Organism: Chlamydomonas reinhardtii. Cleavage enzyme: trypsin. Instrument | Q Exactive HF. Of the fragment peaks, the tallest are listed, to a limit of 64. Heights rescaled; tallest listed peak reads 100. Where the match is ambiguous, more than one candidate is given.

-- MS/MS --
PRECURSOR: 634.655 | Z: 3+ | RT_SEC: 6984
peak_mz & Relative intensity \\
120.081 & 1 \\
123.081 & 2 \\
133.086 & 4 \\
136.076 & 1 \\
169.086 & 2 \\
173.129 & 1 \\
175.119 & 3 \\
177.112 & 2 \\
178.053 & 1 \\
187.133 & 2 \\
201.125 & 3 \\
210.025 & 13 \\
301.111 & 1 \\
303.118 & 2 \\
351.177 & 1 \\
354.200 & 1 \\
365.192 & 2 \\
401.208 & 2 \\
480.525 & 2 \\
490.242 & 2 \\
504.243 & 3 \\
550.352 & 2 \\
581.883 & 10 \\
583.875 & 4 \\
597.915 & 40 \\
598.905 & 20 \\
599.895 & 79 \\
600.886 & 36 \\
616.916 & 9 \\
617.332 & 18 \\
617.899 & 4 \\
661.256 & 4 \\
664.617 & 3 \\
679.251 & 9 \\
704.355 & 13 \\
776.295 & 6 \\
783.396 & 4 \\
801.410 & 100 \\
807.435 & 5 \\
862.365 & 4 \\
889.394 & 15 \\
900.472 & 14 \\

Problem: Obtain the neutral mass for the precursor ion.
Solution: Applying (m/z − 1.00728) × 3 yields 1900.943 Da.

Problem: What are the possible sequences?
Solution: FGTEEDPIIVPSLEAER (confidence 0.99)

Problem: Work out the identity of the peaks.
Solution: F immonium 120.081, int SL-CO 173.129, y1 175.119, int SL 201.125, y7 2+ 401.208, y4 504.243, y5 617.332, b6-H2O 661.256, b6 679.251, y6 704.355, b7 776.295, y7-H2O 783.396, y7 801.410, b8 889.394, y8 900.472

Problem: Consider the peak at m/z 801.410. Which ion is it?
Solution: The ion observed at m/z 801.410 is y7. It represents the last 7 residues (PSLEAER), charge 1+.

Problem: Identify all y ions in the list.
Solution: y1, y4, y5, y6, y7 and y8.